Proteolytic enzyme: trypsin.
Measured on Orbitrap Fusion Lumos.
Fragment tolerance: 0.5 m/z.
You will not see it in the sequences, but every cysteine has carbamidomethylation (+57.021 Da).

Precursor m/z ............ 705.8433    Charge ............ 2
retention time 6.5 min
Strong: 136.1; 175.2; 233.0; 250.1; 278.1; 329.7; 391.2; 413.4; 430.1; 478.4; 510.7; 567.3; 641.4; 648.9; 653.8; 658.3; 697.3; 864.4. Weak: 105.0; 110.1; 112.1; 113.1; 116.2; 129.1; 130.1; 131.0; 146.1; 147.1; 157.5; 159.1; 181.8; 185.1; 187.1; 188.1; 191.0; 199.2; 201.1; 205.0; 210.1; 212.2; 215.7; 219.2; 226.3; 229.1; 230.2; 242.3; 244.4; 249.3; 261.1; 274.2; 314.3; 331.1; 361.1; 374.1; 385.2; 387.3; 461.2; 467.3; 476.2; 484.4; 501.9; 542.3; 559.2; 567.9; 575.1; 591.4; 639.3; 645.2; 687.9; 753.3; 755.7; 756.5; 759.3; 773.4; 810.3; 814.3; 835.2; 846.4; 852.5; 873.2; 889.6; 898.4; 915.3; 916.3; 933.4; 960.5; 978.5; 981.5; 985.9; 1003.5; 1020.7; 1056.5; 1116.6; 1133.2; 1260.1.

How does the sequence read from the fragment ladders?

With a charge of 2+, the precursor at m/z 705.8433 amounts to 1409.672 Da as a neutral molecule.

Start at 19.018 (water plus a proton) and follow the y series from the C-terminus:
y1 175.2: +156.2 = R
y2 331.1: +155.9 = R
y3 430.1: +99.0 = V
y4 559.2: +129.1 = E
y5 658.3: +99.1 = V
y6 773.4: +115.1 = D
y7 933.4: +160.0 = C(+57.02)
Taking the last y ion from MH+ leaves 477.3 = an unresolved gap

The b-ion series, read from the N-terminus, with a start of 1.007 (one proton):
b2 278.1: +277.1 = a gap that may be N + Y (this step gives no order)
b3 391.2: +113.1 = L/I
b4 478.4: +87.2 = S
b6 753.3: +274.9 = a gap that may be C(+57.02) + D, or F + K/Q, or K/Q + M(+15.99) (this step gives no order)

Combined: {277.1}LSCDVEVRR. These steps give only the mass of each gap. Mass does not tell L from I, so L stands for either.

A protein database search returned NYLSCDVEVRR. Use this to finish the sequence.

277.1 = NY (calculated 277.106)
Calculated mass 1409.672 Da; observed 1409.672 Da.

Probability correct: 99%
Fragment annotation: 175.2 = y1 | 331.1 = y2 | 430.1 = y3 | 559.2 = y4 | 658.3 = y5 | 329.7 = y5(2+) | 773.4 = y6 | 387.3 = y6(2+) | 933.4 = y7 | 467.3 = y7(2+) | 510.7 = y8(2+) | 567.3 = y9(2+) | 648.9 = y10(2+) | 278.1 = b2 | 391.2 = b3 | 478.4 = b4 | 753.3 = b6 | 542.3 = y4-NH3 | 641.4 = y5-NH3 | 756.5 = y6-NH3 | 916.3 = y7-NH3 | 1003.5 = y8-NH3 | 261.1 = b2-NH3 | 374.1 = b3-NH3 | 461.2 = b4-NH3 | 835.2 = b7-NH3 | 250.1 = a2 | 697.3 = parent-H2O(2+) | 136.1 = Y immonium